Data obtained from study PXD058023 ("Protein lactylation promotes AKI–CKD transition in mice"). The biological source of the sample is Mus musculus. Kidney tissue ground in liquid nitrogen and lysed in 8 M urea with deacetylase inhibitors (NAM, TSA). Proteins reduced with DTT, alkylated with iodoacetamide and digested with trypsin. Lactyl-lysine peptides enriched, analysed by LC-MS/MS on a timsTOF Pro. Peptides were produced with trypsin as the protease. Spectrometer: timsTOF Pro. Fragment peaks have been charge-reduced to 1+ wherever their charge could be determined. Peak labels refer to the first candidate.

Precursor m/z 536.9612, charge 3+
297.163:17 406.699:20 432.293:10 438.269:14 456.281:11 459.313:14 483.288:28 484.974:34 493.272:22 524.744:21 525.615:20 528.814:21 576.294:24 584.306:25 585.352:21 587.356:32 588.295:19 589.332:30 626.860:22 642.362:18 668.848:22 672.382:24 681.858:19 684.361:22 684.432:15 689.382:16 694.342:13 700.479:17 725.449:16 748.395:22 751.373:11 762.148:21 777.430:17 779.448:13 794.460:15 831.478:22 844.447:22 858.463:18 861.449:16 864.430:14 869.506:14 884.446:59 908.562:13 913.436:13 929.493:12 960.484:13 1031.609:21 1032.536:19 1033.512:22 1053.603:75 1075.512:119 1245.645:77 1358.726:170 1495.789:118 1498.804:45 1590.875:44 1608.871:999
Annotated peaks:
m/z 576.294: b_8 2+
m/z 587.356: y_5
m/z 748.395: y_11 2+
m/z 884.446: y_7
m/z 1245.645: y_9
m/z 1358.726: y_10
m/z 1495.789: y_11
m/z 1608.871: precursor
Peptide: LHLK(hib)FC(cam)HEALVR
Estimated confidence: 85%
Competing matches: anything else [15%]
Calculated monoisotopic mass: 1607.8606 Da
Error: +0.7 ppm
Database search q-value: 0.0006
Protein: Tyrosine-protein phosphatase non-receptor type 23 (Ptpn23, Q6PB44)
Position in protein: 1496-1507
Species: Mus musculus